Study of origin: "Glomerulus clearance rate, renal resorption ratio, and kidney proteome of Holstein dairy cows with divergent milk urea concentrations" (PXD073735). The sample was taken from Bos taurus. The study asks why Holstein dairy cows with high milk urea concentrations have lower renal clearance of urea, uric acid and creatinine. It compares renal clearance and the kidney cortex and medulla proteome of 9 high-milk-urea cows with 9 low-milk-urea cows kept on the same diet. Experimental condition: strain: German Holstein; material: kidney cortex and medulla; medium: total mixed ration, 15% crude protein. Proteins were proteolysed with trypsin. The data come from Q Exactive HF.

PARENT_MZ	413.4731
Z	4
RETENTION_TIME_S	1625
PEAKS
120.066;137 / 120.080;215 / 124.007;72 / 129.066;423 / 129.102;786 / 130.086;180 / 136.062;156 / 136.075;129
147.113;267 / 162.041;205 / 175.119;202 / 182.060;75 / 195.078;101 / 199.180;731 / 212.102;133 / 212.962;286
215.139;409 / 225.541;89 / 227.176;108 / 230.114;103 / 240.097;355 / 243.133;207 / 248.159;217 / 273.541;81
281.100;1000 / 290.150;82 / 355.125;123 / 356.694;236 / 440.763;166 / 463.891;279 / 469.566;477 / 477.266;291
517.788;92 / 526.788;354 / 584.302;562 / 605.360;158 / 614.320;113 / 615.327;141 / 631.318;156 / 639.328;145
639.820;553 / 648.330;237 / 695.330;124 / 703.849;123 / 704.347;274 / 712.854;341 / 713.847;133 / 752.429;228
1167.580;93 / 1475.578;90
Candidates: {"IIEQDGDKFKTQTK": "99%"}
Formula: C72H119N19O25
Mass error: +0.5 ppm
Explained intensity: 56%
Precursor neutral mass: 1649.863 Da
Residues whose order the peaks leave open: G6-D7, T11-Q12
Peak annotations: y1-H2O = 129.102; a2 = 199.180; y10++ = 584.302; y11-NH3++ = 639.820; int IE-CO = 215.139; y9++ = 526.788; y12++ = 712.854; y4 = 477.266; y12-NH3++ = 704.347; y1 = 147.113; y11++ = 648.330; y6 = 752.429; y2 = 248.159; immonium F = 120.080; int IE = 243.133; y1-NH3 = 130.086; y7++ = 440.763; y5 = 605.360; y11-H2O++ = 639.328; int TQ-H2O = 212.102; y12-H2O++ = 703.849; b2 = 227.176; int TQ = 230.114; y9-H2O++ = 517.788